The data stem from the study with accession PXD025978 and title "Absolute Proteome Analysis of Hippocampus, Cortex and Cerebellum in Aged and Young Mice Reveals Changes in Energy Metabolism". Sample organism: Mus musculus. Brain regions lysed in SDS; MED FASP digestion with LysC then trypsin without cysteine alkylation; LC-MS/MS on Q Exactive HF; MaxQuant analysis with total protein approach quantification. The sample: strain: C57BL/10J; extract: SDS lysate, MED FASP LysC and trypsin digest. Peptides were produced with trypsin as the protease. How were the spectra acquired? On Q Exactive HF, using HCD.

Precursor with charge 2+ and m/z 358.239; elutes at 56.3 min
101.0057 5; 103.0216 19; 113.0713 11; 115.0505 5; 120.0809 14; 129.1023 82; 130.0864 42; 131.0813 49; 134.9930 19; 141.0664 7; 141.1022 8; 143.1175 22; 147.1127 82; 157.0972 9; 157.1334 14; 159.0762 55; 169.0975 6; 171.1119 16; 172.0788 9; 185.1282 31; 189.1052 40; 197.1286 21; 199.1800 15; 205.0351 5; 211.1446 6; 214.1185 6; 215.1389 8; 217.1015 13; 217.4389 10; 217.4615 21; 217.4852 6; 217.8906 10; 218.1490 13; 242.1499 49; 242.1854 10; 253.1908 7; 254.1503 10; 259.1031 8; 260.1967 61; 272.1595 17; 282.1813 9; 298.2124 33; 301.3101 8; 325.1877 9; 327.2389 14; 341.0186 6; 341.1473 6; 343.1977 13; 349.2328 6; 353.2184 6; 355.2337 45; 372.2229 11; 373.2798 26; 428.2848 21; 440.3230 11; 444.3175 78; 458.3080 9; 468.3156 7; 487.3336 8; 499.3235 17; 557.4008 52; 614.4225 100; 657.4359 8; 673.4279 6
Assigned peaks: 147.1127 = y1, 260.1967 = y2, 373.2798 = y3, 444.3175 = y4, 557.4008 = y5, 614.4225 = y6, 159.0762 = b2, 272.1595 = b3, 343.1977 = b4, 129.1023 = y1-H2O, 130.0864 = y1-NH3, 242.1854 = y2-H2O, 141.0664 = b2-H2O, 254.1503 = b3-H2O, 325.1877 = b4-H2O, 131.0813 = a2, 349.2328 = parent-H2O++, 143.1175 = int. GL-CO, 157.1334 = int. LA-CO, 171.1119 = int. GL, 185.1282 = int. LA, 242.1499 = int. GLA, 298.2124 = int. LAL, 355.2337 = int. GLAL
Putative peptide: TGLALIK (confident)
Monoisotopic mass: 714.4640 Da
Intensity explained: 67%
Cleavages seen: 6 of 6
From protein: bMERB domain-containing protein 1 (Bmerb1, Q8R1Y2)
Protein positions: 186-192
Protein's organism: Mus musculus
Neutral mass: 714.463 Da